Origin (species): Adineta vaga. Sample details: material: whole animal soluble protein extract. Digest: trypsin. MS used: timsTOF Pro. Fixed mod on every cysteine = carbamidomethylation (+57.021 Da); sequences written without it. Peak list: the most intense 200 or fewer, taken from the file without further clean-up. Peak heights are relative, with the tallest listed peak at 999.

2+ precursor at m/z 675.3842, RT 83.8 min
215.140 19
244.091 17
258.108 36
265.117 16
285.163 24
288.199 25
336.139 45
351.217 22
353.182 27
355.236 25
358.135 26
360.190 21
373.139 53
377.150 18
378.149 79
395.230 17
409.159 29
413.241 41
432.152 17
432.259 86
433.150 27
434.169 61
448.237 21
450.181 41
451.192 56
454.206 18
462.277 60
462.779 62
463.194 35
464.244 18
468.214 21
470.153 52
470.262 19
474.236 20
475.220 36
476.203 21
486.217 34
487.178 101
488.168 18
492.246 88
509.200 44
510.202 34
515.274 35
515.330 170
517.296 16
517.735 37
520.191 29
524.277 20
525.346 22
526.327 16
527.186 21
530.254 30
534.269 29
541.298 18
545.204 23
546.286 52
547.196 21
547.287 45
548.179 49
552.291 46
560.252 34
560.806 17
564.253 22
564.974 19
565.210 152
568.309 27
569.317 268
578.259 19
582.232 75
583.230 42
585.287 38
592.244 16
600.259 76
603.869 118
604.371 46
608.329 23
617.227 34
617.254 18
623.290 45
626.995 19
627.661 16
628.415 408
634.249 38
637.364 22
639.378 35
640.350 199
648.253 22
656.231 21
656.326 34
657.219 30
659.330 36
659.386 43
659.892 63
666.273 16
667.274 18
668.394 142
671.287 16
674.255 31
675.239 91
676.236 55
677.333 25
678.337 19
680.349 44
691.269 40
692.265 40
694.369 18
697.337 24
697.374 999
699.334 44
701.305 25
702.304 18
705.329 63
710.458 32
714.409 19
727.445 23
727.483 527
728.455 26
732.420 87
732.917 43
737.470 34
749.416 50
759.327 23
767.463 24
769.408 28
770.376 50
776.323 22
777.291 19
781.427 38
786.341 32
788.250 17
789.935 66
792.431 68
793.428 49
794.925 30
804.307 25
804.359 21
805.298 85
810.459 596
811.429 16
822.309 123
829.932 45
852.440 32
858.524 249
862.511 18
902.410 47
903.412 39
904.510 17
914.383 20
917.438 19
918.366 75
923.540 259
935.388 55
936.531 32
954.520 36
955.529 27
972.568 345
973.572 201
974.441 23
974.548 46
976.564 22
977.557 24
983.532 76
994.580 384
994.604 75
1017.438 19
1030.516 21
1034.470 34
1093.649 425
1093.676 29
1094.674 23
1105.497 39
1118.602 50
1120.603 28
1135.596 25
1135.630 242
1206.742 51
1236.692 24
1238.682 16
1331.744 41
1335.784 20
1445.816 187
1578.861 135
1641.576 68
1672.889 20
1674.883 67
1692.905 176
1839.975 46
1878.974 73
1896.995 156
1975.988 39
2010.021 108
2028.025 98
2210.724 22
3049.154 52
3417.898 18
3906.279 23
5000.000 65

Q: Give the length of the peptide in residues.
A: Residues: 11.

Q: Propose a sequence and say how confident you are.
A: LTYNMVLNLLR
Match confidence: 99%

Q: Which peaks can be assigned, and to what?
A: y6 (727.48); y5 (628.42); y8 (972.57); y7 (858.52); y9 (1135.63); y8 iso1 (973.57); y4 (515.33); b4 (492.25); b6-NH3 (705.33); y9-NH3 (1118.60); b5 (623.29); b4-NH3 (475.22); internal TYNM (510.20); y6-NH3 (710.46); b3-H2O (360.19); b4-H2O (474.24); b2 (215.14)